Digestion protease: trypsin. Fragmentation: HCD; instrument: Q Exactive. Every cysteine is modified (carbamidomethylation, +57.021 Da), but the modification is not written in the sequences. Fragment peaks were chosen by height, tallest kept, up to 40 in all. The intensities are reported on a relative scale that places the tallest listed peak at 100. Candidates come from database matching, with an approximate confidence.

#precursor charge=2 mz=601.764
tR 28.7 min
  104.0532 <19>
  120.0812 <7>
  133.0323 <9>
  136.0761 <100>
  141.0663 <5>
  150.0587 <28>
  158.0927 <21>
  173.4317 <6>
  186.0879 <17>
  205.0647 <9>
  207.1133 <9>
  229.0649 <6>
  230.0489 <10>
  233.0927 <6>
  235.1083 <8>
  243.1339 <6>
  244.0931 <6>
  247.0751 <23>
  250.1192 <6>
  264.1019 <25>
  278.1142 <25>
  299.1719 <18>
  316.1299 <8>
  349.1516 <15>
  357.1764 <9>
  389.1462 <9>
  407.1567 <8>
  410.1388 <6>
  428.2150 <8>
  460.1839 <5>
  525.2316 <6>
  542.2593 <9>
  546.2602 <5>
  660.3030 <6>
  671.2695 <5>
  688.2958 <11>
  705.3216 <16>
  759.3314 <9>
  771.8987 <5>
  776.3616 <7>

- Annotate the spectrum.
  150.0587 = y1, 264.1019 = y2, 186.0879 = b2, 299.1719 = b3, 428.2150 = b4, 542.2593 = b5, 705.3216 = b6, 776.3616 = b7, 247.0751 = y2-17, 410.1388 = y3-17, 525.2316 = b5-17, 688.2958 = b6-17, 759.3314 = b7-17, 158.0927 = a2, 207.1133 = int YA-28, 235.1083 = int YA, 243.1339 = int LE, 244.0931 = int EN, 250.1192 = int NY-28, 278.1142 = int NY, 349.1516 = int NYA, 357.1764 = int LEN, 389.1462 = int ENY-18, 407.1567 = int ENY, 104.0532 = imm. M, 136.0761 = imm. Y

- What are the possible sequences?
  NALENYAYNM (99%)